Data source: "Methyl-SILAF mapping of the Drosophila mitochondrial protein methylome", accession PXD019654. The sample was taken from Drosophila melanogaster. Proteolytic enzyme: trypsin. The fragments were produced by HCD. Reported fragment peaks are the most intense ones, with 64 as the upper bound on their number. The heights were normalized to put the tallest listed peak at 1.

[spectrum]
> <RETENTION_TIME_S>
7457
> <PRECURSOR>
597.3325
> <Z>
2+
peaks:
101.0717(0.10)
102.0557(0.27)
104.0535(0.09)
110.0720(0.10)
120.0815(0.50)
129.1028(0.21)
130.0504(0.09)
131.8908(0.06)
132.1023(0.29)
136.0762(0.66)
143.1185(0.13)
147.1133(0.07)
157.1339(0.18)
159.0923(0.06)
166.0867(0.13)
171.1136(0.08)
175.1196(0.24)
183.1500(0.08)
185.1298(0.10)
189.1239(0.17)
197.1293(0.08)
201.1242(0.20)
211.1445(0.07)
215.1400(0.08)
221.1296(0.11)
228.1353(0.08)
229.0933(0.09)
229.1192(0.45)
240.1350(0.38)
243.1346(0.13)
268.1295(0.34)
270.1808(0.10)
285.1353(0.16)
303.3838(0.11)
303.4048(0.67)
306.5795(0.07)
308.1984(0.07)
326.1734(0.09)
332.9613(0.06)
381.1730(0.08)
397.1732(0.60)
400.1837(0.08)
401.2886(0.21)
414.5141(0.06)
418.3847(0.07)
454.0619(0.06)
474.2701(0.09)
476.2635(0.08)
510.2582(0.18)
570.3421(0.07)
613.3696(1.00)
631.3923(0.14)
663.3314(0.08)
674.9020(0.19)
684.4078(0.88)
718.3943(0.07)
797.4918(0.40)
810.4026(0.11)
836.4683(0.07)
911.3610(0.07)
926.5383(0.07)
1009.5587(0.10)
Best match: (-17.03)-QGVELAPDLLR, 0.99
Calculated mass: 1192.6452 Da; Matched intensity: 41%; Bond coverage: 6 of 10; Measured neutral mass: 1192.650 Da; Residues the ladder does not order: Q1-V3, P7-D8
Peak labels:
- 613.37: y5
- 684.41: y6
- 397.17: b4
- 797.49: y7
- 240.14: a3
- 268.13: b3
- 102.06: immonium E
- 175.12: y1
- 401.29: y3
- 510.26: b5
- 101.07: immonium Q
- 326.17: int(PDL)
- 926.54: y8